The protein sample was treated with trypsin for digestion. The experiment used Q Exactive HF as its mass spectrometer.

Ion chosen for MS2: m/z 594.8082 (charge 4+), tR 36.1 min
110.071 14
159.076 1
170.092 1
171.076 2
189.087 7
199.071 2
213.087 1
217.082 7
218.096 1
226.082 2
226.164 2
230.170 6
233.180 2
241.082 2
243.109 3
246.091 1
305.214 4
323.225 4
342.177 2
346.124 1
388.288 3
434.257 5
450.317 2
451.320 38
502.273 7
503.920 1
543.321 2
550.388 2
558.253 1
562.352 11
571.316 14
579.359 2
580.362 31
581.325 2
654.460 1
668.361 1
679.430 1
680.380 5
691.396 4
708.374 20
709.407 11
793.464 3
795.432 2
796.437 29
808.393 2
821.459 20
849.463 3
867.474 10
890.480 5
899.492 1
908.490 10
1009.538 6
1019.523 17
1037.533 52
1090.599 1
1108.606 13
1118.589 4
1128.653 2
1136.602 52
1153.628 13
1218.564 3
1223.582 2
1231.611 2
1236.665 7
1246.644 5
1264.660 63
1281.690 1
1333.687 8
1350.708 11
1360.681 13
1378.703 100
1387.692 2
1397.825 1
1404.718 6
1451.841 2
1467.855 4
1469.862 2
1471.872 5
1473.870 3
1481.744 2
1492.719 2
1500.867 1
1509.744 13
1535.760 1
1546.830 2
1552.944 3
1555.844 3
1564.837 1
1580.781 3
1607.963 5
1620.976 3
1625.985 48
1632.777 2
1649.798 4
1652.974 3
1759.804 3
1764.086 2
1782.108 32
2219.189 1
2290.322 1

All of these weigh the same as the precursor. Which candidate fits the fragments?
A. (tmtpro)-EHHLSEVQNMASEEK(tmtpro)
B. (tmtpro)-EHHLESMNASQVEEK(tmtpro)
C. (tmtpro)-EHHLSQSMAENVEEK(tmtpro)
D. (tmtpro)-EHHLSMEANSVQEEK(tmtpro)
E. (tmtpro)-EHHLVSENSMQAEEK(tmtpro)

Choose A, (tmtpro)-EHHLSEVQNMASEEK(tmtpro). Matched b and y ions: 18 for A, 9 for B, 9 for C, 9 for D and 10 for E.

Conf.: 99%
Peak labels: 110.071 = Imm-H, 159.076 = internal-AS, 189.087 = internal-SE-CO, 199.071 = internal-SE-H2O, 217.082 = internal-SE, 218.096 = internal-NM-CO, 226.164 = y1++, 243.109 = internal-QN, 246.091 = internal-NM, 305.214 = tag ion, 342.177 = internal-VQN, 346.124 = internal-SEE, 434.257 = b1, 451.320 = y1, 503.920 = b10+++, 543.321 = a2, 562.352 = y2-H2O, 571.316 = b2, 580.362 = y2, 680.380 = a3, 691.396 = y3-H2O, 708.374 = b3, 709.407 = y3, 793.464 = a4, 796.437 = y4, 821.459 = b4, 849.463 = y5-H2O, 867.474 = y5, 890.480 = b5-H2O, 908.490 = b5, 1009.538 = a6, 1019.523 = b6-H2O, 1037.533 = b6, 1108.606 = a7, 1118.589 = b7-H2O, 1136.602 = b7, 1223.582 = y8-NH3, 1236.665 = a8, 1246.644 = b8-H2O, 1264.660 = b8, 1350.708 = a9, 1360.681 = b9-H2O, 1378.703 = b9, 1481.744 = a10, 1492.719 = b10-NH3, 1509.744 = b10, 1580.781 = b11, 1649.798 = b12-H2O